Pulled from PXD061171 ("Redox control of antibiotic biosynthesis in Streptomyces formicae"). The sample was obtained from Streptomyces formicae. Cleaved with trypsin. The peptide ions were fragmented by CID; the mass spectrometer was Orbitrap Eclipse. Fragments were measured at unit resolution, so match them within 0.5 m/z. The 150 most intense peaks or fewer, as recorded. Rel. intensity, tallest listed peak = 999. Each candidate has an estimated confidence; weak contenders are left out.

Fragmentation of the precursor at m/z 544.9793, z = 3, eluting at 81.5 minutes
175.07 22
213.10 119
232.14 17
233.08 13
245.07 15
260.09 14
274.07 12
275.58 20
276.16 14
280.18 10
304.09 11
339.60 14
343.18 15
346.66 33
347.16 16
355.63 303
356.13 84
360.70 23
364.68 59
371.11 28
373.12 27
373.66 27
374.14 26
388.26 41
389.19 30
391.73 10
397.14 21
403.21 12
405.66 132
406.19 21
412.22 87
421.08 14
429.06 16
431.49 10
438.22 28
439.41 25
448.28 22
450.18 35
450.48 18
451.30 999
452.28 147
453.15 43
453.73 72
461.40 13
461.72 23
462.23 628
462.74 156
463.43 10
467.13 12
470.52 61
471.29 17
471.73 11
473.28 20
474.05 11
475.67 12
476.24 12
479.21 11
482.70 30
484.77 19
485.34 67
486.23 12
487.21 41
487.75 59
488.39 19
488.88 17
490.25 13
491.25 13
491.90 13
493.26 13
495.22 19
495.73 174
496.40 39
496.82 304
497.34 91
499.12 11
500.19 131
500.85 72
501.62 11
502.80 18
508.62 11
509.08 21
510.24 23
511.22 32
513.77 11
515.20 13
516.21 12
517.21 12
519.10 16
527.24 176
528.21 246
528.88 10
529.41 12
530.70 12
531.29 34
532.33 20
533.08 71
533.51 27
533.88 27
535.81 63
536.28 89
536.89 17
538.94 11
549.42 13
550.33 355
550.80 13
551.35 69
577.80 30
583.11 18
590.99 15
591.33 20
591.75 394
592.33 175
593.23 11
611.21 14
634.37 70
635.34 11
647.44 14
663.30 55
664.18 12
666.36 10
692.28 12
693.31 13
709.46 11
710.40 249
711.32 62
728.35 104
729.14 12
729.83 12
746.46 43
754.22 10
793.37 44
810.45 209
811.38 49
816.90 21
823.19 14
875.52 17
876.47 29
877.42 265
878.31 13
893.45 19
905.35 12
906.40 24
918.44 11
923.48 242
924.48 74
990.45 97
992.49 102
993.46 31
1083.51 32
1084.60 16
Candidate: [+304.2071]-SVGDFLC[+57.0215]VK[+304.2071]
How sure: very strong
Modified residues: a TMTpro tag on the N-terminus, carbamidomethylation on C7 and a TMTpro tag on K9; Monoisotopic mass: 1631.9202 Da; Explained intensity: 45%; Backbone bonds with an ion: 5 of 8; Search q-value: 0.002; Precursor neutral mass: 1631.916 Da; Order taken from the database: S1-D4
Identified fragments: y1 at 451.30 | y2 at 550.33 | y3 at 710.40 | y3^2 at 355.63 | y4^2 at 412.22 | b4 at 663.30 | b5 at 810.45 | b5^2 at 405.66 | b6 at 923.48 | b6^2 at 462.23 | b7 at 1083.51 | b8^2 at 591.75 | b2-H2O at 473.28 | y1 13C at 452.28 | b4 13C at 664.18 | y3 13C at 711.32 | b5 13C at 811.38 | b6 13C at 924.48 | b7 13C at 1084.60